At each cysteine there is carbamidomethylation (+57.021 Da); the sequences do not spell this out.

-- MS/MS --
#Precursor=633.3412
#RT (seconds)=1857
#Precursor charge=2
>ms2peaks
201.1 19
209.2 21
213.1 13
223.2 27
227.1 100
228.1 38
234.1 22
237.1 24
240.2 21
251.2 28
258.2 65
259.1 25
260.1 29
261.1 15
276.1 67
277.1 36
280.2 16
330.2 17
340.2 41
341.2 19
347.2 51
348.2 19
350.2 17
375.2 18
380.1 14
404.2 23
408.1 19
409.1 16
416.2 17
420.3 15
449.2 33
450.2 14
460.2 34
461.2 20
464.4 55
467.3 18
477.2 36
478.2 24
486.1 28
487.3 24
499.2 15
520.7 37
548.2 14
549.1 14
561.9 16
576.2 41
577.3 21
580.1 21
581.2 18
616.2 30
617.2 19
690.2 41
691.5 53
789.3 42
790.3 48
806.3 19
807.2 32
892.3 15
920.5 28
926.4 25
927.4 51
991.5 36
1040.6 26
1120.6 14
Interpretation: PELHVTEIAEK - secure
Monoisotopic mass: 1264.6663 Da | Error: +1.2 ppm | Bond coverage: 7 of 10 | Protein match: Dimodular nonribosomal peptide synthase (dhbF, P45745) | Position in protein: 1127-1137 | Observed mass: 1264.668 Da | Peptide ends: one end was not made by the enzyme | Residues whose order the peaks leave open: P1-E2, T6-E7, E10-K11
Fragment annotation: 276.1: y2, 347.2: y3, 460.2: y4, 690.2: y6, 789.3: y7, 926.4: y8, 520.7: y9(2+), 227.1: b2, 340.2: b3, 477.2: b4, 576.2: b5, 806.3: b7, 209.2: b2-18, 330.2: y3-17 or b6-18(2+), 577.3: b5 isotope

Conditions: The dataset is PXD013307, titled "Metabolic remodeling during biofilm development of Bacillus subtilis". Species: Bacillus subtilis subsp. subtilis NCIB 3610 = ATCC 6051 = DSM 10. Experimental condition: strain: NCIB 3610; material: pellicle biofilm cells; time: 28 h. The proteins had been digested by trypsin. Fragmentation technique: HCD. Fragment tolerance: 0.5 m/z.